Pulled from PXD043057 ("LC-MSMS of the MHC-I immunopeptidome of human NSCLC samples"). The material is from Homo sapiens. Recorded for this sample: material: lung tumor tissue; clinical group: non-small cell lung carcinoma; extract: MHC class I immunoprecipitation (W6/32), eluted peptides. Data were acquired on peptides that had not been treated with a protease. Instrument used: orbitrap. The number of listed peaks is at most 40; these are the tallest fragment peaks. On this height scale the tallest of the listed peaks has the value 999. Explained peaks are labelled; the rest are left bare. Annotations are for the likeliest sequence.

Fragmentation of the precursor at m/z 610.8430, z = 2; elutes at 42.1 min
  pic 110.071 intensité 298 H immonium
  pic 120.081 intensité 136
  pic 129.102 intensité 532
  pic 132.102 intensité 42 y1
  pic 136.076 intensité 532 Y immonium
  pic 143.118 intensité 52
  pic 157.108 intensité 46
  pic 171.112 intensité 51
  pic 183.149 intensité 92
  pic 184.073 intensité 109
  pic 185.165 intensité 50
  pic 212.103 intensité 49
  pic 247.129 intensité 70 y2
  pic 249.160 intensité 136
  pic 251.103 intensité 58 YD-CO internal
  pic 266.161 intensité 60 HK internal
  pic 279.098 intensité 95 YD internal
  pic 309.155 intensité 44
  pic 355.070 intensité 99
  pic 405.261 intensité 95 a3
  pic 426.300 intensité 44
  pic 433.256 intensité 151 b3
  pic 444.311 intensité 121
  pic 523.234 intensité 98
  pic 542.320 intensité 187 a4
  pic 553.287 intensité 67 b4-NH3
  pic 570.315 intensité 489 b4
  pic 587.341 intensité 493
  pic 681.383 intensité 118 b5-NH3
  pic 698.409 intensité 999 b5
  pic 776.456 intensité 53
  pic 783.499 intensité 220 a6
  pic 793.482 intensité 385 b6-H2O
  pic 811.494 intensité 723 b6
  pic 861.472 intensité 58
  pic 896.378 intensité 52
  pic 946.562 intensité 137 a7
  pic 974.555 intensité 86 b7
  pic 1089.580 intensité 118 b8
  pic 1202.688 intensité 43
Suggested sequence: RYIHKLYDL, confident, 99%
Monoisotopic mass: 1219.6713 Da
Precursor error: +0.1 ppm
Share of listed intensity explained: 68%
Cleavages seen: 6 of 8
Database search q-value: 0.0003
Protein: Dedicator of cytokinesis protein 4 (DOCK4, Q8N1I0)
Species: Homo sapiens
Precursor neutral mass: 1219.671 Da